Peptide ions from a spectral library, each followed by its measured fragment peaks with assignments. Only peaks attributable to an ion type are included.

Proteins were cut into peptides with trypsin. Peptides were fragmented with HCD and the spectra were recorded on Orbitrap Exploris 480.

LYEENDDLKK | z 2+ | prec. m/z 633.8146
129.102   261 "y_1-H2O"
130.086   76 "y_1-NH3"
136.075   883 "Imm-Y"
147.112   131 "y_1"
242.186   49 "int. LK"
249.159   999 "a_2"
259.092   33 "int. EE"
265.119   68 "int. YE-CO"
275.210   127 "y_2"
277.154   288 "b_2"
293.113   95 "int. YE"
345.105   40 "int. NDD"
388.293   116 "y_3"
406.198   35 "b_3"
486.736   77 "y_8-H2O 2+"
503.321   68 "y_4"
577.275   130 "y_9 2+"
618.350   37 "y_5"
732.388   131 "y_6"
843.419   38 "y_7-H2O"
844.406   31 "y_7-NH3"
861.430   344 "y_7"
972.461   173 "y_8-H2O"
990.473   791 "y_8"
1153.539   261 "y_9"
Match probability: 99%

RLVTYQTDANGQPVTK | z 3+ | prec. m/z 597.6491
129.102   513 "y_1-H2O"
130.086   244 "y_1-NH3"
136.075   999 "Imm-Y"
147.112   496 "y_1"
169.132   76 "int. PV-CO"
186.088   69 "int. AN"
197.128   66 "int. PV"
217.081   129 "int. TD"
226.118   67 "int. QP"
230.150   58 "y_2-H2O"
248.160   296 "y_2"
292.127   68 "int. YQ"
298.176   78 "int. PVT"
308.181   65 "b_5-H2O 2+"
369.260   219 "b_3"
381.216   64 "b_6 2+"
426.275   69 "y_4-H2O"
444.281   834 "y_4"
452.297   229 "b_4-H2O"
470.308   665 "b_4"
480.249   86 "b_8-H2O 2+"
605.377   178 "a_5"
629.362   340 "y_6"
633.372   727 "b_5"
726.378   81 "y_7-NH3"
743.405   367 "y_7"
761.428   498 "b_6"
797.411   80 "y_8-NH3"
814.444   294 "y_8"
912.447   58 "y_9-NH3"
929.467   209 "y_9"
960.470   77 "b_8-NH3"
977.500   205 "b_8"
1013.479   67 "y_10-NH3"
1030.516   217 "y_10"
1048.543   106 "b_9"
Match probability: 99%

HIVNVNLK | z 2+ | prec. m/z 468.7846
110.071   999 "Imm-H"
129.102   413 "y_1-H2O"
130.086   198 "y_1-NH3"
147.112   375 "y_1"
186.124   44 "int. VN-CO"
214.119   111 "int. VN"
223.155   788 "a_2"
251.150   397 "b_2"
260.197   137 "y_2"
313.187   35 "int. VNV"
327.204   65 "int. IVN"
328.162   51 "int. NVN"
332.206   55 "b_3-H2O"
350.220   66 "b_3"
357.215   48 "y_3-NH3"
374.239   101 "y_3"
427.231   66 "int. VNVN"
441.248   36 "int. NVNL"
464.260   158 "b_4"
473.307   49 "y_4"
535.337   36 "a_5"
563.330   189 "b_5"
587.350   120 "y_5"
686.419   507 "y_6"
799.505   217 "y_7"
Match probability: 99%